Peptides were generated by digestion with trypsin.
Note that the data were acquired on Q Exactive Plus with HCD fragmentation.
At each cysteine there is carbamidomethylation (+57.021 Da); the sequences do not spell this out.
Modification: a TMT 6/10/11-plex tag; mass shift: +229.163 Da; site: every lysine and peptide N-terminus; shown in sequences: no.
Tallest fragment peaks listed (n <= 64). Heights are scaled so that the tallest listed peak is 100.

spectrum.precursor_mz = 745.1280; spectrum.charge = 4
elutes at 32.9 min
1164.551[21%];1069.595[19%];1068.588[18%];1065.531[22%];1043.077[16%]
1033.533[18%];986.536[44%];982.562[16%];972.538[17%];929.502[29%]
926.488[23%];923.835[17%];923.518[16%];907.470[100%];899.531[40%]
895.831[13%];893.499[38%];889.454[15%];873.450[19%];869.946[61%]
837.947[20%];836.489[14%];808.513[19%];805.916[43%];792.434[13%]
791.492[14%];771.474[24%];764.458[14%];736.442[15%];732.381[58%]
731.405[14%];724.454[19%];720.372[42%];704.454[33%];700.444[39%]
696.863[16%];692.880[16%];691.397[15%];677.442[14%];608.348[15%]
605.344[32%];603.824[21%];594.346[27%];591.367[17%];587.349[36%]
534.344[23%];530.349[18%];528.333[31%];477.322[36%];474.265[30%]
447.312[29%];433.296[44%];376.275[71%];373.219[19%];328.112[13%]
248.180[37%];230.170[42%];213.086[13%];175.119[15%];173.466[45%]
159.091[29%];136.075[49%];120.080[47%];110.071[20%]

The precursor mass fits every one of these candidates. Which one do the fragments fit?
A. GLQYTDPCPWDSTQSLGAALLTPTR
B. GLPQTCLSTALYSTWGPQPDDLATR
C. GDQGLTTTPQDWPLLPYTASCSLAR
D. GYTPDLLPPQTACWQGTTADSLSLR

Chosen: A (GLQYTDPCPWDSTQSLGAALLTPTR). Count the b and y ions that match: 11 for A, 1 for B, 1 for C and 1 for D.

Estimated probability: 99%
Annotation: 136.075 immonium Y; 159.091 immonium W; 175.119 y1+; 230.170 tag ion; 373.219 y3+; 474.265 y4+; 528.333 b3+; 587.349 y5+; 605.344 y12-H2O++; 691.397 b4+; 771.474 y7+; 792.434 b5+; 889.454 b6-H2O+; 899.531 y9+; 907.470 b6+; 1164.551 b8+